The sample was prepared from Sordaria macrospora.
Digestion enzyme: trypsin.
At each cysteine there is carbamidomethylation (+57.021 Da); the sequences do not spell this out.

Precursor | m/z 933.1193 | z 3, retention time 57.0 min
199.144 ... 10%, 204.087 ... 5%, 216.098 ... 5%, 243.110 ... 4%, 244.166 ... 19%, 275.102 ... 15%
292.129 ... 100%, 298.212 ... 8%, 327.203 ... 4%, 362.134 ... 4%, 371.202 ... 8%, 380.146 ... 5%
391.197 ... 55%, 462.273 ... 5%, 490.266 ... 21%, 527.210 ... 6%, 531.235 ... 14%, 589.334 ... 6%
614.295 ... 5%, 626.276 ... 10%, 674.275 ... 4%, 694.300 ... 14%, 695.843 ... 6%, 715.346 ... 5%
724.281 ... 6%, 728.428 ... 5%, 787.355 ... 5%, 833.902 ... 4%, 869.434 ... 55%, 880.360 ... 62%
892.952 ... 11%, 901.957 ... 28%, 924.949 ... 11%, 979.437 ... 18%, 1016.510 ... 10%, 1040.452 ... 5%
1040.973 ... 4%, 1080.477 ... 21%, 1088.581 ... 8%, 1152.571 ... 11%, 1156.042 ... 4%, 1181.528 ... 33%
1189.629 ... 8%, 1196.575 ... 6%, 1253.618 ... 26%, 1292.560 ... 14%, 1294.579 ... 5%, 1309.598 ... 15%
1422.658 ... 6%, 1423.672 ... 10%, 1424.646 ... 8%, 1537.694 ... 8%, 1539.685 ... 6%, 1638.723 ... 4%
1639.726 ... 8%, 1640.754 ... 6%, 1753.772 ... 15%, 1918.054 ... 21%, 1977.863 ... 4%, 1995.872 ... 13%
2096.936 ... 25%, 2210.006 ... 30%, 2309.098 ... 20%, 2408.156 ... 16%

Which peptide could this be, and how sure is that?
1. YQVVVLTNQNTDLQTTVGEYCHSK [99%]

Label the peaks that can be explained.
371.20 = y3 +HSK; 531.24 = y4 +C; 694.30 = y5 +Y; 880.36 = y7 +GE; 979.44 = y8 +V; 1080.48 = y9 +T; 1181.53 = y10 +T; 1309.60 = y11 +Q; 1422.66 = y12 +L; 1537.69 = y13 +D; 1638.72 = y14 +T; 1253.62 = y22^2+; 292.13 = b2 +YQ; 391.20 = b3 +V; 490.27 = b4 +V; 589.33 = b5 +V; 1292.56 = y11-NH3; 1977.86 = y17-NH3; 275.10 = b2-NH3; 462.27 = a4; 199.14 = internal VV; 216.10 = internal TN; 243.11 = internal NQ; 298.21 = internal VVV; 327.20 = internal QVV; 1423.67 = y12 M+1; 1639.73 = y14 M+1

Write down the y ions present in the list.
y3, y4, y5, y7, y8, y9, y10, y11, y12, y13, y14 and y22.